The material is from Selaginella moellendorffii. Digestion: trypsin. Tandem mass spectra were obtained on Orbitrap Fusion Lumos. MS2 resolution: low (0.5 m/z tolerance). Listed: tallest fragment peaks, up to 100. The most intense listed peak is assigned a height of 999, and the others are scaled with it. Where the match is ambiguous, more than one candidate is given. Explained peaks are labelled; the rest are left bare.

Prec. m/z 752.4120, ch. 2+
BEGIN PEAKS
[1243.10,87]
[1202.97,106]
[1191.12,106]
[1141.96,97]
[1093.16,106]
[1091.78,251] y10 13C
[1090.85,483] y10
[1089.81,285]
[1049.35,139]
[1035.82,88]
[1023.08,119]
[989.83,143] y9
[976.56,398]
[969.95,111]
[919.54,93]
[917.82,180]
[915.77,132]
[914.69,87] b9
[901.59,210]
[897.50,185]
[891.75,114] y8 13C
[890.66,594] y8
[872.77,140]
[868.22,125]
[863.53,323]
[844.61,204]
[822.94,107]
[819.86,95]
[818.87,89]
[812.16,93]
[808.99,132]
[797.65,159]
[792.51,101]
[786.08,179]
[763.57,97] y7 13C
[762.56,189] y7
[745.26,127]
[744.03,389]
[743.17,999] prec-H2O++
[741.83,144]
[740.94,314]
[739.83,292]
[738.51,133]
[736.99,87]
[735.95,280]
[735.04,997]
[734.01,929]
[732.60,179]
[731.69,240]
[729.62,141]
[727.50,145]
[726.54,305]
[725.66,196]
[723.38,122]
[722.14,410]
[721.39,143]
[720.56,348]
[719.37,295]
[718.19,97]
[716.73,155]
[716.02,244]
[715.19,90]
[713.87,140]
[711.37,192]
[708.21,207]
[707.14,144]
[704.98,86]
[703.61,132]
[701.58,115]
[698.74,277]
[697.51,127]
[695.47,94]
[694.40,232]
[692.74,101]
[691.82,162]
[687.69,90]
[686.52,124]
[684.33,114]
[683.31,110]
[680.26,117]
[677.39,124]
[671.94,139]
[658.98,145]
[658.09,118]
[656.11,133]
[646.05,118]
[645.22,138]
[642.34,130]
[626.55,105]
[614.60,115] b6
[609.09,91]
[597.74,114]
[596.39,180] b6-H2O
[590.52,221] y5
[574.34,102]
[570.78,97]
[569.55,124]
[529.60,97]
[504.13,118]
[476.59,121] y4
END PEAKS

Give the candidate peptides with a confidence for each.
SQVVTVQATNLTSR (high, 99%)

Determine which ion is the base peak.
Ion: prec-H2O++. m/z: 743.17. Corresponds to the whole peptide after loss of water.

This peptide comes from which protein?
Uncharacterized protein (SELMODRAFT_416167, D8RYA7), residues 586 to 599.

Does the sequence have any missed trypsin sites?
No missed sites.

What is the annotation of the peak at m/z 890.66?
m/z 890.66 is due to y8, that is, the last 8 residues (QATNLTSR), charge 1+.